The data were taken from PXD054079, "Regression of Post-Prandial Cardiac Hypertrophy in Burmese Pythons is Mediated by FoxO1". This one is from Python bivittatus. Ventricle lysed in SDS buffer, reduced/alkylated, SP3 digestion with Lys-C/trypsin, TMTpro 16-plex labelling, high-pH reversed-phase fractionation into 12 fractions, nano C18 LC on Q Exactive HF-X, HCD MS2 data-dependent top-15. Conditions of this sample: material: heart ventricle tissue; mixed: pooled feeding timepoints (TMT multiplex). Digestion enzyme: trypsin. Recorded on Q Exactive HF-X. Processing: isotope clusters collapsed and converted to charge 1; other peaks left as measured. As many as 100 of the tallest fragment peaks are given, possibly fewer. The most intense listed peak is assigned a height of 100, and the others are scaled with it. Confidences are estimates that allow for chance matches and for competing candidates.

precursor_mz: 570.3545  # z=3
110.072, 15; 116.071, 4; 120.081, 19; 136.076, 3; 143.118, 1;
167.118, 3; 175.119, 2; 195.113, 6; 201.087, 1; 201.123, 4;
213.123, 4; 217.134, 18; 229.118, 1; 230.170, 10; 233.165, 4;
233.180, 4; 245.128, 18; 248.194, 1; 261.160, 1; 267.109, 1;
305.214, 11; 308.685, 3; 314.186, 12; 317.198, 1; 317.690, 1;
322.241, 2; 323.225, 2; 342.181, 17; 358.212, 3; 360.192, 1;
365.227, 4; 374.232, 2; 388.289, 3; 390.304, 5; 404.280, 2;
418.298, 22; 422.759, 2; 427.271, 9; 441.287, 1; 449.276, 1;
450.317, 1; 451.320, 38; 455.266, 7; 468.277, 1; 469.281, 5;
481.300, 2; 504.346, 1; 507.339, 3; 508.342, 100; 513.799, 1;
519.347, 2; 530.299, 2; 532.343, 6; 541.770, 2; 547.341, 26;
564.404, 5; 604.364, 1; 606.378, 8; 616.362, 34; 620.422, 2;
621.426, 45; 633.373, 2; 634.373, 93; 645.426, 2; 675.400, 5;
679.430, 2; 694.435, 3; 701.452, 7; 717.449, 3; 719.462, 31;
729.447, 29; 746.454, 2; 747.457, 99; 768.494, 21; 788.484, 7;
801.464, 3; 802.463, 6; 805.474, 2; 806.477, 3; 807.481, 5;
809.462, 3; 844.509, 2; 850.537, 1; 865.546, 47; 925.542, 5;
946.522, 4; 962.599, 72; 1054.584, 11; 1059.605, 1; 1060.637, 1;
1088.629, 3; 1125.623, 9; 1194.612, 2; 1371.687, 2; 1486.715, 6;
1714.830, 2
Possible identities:
- (tmtpro)-LESLPPFIGK(tmtpro) (99%)
Modified residues: a TMTpro tag on the N-terminus and a TMTpro tag on K10 | Chemical formula: C69[13C]14H135N13[15N]4O20 | Monoisotopic mass: 1708.0420 Da | Error: -0.2 ppm | Matched intensity: 78% | Cleavages seen: 9 of 9 | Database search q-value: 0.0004 | Protein's organism: Python bivittatus | Measured neutral mass: 1708.042 Da
Assignments: 120.081 -> imm F; 167.118 -> int(PP-CO); 195.113 -> int(PP); 201.123 -> int(SL); 217.134 -> int(PF-CO); 233.165 -> int(FI-CO); 245.128 -> int(PF); 261.160 -> int(FI); 305.214 -> cleaved tag; 342.181 -> int(PPF); 358.212 -> int(PFI); 390.304 -> a1; 418.298 -> b1; 451.320 -> y1; 455.266 -> int(LPPF); 508.342 -> y2; 519.347 -> a2; 547.341 -> b2; 606.378 -> a3; 616.362 -> b3-H2O; 621.426 -> y3; 634.373 -> b3; 719.462 -> a4; 729.447 -> b4-H2O; 747.457 -> b4; 768.494 -> y4; 844.509 -> b5; 865.546 -> y5; 962.599 -> y6; 1060.637 -> a7; 1088.629 -> b7